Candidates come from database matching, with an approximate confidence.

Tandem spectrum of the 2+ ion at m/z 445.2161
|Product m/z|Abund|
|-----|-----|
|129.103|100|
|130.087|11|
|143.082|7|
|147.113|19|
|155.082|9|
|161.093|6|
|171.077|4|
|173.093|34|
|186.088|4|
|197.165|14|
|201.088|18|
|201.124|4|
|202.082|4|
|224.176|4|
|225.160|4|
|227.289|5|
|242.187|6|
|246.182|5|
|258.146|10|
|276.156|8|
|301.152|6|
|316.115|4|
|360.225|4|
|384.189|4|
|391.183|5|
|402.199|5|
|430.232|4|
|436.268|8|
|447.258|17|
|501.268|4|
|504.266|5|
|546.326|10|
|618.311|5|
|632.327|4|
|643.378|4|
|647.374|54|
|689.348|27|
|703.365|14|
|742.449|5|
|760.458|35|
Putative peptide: AEANLDEK (confidence 0.99)
Modified residues: none
Calculated mass: 888.4189 Da
Error: -1.4 ppm
Matched intensity: 48%
Backbone bonds with an ion: 6 of 7
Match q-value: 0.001
Measured neutral mass: 888.418 Da
Peaks accounted for:
mz,ion
129.103,y1-H2O
173.093,a2
689.348,y6
147.113,y1
201.088,b2
130.087,y1-NH3
258.146,y2-H2O
276.156,y2
391.183,y3
618.311,y5
504.266,y4

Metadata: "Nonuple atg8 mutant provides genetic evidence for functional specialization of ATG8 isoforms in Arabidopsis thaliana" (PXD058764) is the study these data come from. The sample was taken from Arabidopsis thaliana. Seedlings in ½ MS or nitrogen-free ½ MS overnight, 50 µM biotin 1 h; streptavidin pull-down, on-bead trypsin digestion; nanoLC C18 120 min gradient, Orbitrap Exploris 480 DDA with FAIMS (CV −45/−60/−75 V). The sample: strain: Col-0; material: seedlings, 7-day-old; extract: streptavidin pull-down of biotinylated proteins, on-bead trypsin digest. Digested with trypsin. MS/MS on Orbitrap Exploris 480, fragmentation by HCD.